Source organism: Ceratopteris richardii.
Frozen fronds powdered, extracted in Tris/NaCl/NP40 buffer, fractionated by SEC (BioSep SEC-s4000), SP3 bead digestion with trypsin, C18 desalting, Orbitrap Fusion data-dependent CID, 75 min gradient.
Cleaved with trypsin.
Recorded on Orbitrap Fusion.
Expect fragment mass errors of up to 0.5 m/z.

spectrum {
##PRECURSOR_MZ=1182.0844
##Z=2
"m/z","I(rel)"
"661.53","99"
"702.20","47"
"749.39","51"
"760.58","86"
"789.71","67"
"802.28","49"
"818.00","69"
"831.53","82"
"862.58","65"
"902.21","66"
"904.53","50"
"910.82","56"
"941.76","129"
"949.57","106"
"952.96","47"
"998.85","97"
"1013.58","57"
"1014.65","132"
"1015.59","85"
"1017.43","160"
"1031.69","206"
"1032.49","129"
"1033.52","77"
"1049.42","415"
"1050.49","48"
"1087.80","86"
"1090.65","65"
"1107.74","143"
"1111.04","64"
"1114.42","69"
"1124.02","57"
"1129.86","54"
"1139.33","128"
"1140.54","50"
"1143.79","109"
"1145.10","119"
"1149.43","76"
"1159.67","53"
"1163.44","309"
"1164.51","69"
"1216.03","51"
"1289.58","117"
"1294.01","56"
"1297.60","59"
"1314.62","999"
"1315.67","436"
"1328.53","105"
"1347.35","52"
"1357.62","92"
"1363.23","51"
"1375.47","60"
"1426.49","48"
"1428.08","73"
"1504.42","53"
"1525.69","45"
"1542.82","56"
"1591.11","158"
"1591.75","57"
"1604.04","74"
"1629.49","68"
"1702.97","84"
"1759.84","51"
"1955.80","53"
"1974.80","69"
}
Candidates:
  VNEYSQTNIPSIWAVGDVTNR: 90%
Monoisotopic mass: 2362.1553 Da
Explained intensity: 41%
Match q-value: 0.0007
From protein: Glutathione reductase (KP509_39G000500, A0A8T2PXQ2)
Residues: 315-335
Residues whose order the peaks leave open: V1-I9, P10-I12, D17-R21
Interpreted peaks:
  661.53 y6
  760.58 y7
  831.53 y8
  1017.43 y9
  1031.69 b9-H2O
  1049.42 b9
  1050.49 b9 M+1
  1297.60 y12-NH3
  1314.62 y12
  1315.67 y12 M+1
  1604.04 b14
  1702.97 b15
  1759.84 b16